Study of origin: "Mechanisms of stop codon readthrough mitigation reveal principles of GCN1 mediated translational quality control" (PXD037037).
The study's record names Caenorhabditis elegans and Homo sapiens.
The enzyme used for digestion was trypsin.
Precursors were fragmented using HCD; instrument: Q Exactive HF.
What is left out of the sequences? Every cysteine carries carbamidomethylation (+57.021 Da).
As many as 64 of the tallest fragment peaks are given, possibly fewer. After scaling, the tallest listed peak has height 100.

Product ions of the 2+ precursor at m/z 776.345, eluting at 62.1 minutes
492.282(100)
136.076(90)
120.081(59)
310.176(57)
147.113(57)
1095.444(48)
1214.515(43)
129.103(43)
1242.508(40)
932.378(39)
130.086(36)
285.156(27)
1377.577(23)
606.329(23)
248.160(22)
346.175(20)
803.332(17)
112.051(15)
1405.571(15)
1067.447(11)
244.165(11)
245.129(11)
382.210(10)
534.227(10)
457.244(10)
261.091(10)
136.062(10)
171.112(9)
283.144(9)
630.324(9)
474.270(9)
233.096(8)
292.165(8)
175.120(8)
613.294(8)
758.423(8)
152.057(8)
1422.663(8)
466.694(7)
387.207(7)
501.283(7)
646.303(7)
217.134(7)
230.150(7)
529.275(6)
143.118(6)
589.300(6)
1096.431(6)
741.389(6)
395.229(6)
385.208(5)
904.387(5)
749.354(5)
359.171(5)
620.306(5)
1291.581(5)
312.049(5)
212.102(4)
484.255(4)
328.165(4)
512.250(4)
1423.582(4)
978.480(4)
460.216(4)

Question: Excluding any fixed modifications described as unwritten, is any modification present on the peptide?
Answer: No, none.

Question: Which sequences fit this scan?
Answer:
#1 MEAAREDEYFYK - 0.99

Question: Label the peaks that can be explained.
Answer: 147.113: y1; 310.176: y2; 457.244: y3; 620.306: y4; 749.354: y5; 1291.581: y10; 646.303: y10++; 261.091: b2; 803.332: b7; 932.378: b8; 466.694: b8++; 1095.444: b9; 1242.508: b10; 1405.571: b11; 129.103: y1-H2O; 130.086: y1-NH3; 292.165: y2-H2O; 233.096: a2; 904.387: a8; 1067.447: a9; 1214.515: a10; 1377.577: a11; 120.081: imm(F); 136.076: imm(Y)

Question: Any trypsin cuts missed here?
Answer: 1 skipped, after R5.

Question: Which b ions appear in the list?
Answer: b2, b7, b8, b9, b10 and b11.

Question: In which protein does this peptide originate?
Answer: ATPase inhibitor mai-2, mitochondrial (mai-2, O44441, Caenorhabditis elegans), residues 47 to 58.

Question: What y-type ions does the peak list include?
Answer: y1, y2, y3, y4, y5 and y10.